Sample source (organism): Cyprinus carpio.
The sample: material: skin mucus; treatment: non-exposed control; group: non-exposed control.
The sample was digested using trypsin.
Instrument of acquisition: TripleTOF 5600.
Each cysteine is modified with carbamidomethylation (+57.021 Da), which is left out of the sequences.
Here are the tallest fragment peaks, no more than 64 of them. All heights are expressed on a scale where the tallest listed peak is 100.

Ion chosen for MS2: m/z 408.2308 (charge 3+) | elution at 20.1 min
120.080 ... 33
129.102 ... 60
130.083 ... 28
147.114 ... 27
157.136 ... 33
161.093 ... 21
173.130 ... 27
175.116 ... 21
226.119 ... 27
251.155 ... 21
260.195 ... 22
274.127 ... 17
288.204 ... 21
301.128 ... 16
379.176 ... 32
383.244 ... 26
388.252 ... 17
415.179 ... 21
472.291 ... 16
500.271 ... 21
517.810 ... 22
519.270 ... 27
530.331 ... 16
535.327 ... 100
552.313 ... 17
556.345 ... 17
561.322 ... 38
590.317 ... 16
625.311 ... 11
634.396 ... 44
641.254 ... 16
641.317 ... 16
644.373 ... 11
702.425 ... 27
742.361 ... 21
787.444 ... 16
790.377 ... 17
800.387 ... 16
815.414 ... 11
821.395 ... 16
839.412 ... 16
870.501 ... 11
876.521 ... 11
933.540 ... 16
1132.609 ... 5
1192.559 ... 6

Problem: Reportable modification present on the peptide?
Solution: No reportable modification.

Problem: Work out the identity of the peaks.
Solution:
imm(F)	120.080
y1-H2O	129.102
y1	147.114
a2	161.093
y2	260.195
y4	388.252
y10++	517.810
y5	535.327
y11-H2O++	552.313
y11++	561.322
y6	634.396
y8	876.521
y9	933.540

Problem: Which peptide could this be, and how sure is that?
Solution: {"TSTGNKVFGALK": 0.99}

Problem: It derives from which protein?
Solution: Large ribosomal subunit protein uL18 (rpl5a, A0A8C2AUM3), residues 226 to 237.

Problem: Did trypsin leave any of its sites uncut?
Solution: 1, after K6.